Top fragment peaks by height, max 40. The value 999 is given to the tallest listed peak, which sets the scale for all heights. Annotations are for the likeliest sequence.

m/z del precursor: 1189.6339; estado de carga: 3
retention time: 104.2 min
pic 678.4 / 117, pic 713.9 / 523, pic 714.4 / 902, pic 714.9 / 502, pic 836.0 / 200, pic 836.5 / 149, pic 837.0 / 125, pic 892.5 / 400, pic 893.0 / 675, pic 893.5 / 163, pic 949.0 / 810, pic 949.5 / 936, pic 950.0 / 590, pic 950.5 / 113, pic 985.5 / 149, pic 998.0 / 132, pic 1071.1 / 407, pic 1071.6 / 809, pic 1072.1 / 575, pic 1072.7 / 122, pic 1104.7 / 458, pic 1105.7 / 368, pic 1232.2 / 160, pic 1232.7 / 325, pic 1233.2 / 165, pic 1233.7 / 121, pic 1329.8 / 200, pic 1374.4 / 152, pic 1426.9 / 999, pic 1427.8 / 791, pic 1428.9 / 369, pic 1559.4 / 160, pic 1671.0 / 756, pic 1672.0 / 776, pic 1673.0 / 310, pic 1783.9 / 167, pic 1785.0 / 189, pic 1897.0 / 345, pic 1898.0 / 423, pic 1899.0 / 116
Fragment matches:
y3	678.4
y11^2	713.9
y13^2	836.0
b14^2 or y14^2	892.5
b15^2	949.0
b6	985.5
b16^2	998.0
b17^2	1071.1
y7	1104.7
y7+i	1105.7
b21^2	1232.2
y9	1232.7
y10	1329.8
y11	1426.9
y11+i	1427.8
y13	1671.0
y13+i	1672.0
b14	1783.9
b14+i	1785.0
b15	1897.0
b15+i	1898.0
Proposed sequence: [TMTpro]-AC[Carbamidomethyl]PSHQPDISSGLELPFPPGAPTLDNIK[TMTpro], very likely, 90%
Modified residues: a TMTpro tag on the N-terminus, carbamidomethylation on C2 and a TMTpro tag on K28
Calculated mass: 3565.8736 Da
Precursor error: +1.8 ppm
Intensity explained: 55%
Backbone bonds with an ion: 9 of 27
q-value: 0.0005
Organism: Macaca mulatta
Precursor neutral mass: 3565.880 Da

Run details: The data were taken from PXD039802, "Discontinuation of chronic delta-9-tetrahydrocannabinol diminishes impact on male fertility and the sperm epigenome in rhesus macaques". The sample was prepared from Macaca mulatta. Recorded for this sample: run type: fraction series; material: seminal fluid; mixed conditions: pre-THC, moderate THC, heavy THC and post-discontinuation samples plus pooled reference. Proteolysis was carried out with trypsin. The instrument used was Orbitrap Fusion. Fragment m/z values are accurate only to about 0.5.